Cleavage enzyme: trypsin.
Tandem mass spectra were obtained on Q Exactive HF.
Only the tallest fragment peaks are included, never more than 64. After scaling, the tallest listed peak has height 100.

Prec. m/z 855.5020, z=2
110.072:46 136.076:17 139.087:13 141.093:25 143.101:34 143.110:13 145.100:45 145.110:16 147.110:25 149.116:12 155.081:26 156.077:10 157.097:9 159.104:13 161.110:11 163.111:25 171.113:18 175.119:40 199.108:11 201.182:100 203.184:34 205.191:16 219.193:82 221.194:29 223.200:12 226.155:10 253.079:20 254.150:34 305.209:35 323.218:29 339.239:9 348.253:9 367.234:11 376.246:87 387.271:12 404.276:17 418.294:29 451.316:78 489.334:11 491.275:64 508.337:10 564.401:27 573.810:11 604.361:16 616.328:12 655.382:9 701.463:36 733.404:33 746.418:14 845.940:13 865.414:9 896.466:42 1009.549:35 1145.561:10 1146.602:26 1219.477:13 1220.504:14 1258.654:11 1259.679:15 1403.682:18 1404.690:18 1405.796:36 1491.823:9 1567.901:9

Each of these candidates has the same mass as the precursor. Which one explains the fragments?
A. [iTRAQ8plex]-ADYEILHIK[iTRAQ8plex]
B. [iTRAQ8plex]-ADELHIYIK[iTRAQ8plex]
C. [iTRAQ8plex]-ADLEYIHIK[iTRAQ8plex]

Candidate C.

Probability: 99%
Ion assignments: 110.072 = Imm-H; 136.076 = Imm-Y; 348.253 = a1; 376.246 = b1; 451.316 = y1; 491.275 = b2; 564.401 = y2; 573.810 = b7^2; 604.361 = b3; 701.463 = y3; 733.404 = b4; 896.466 = b5; 1009.549 = b6; 1146.602 = b7; 1259.679 = b8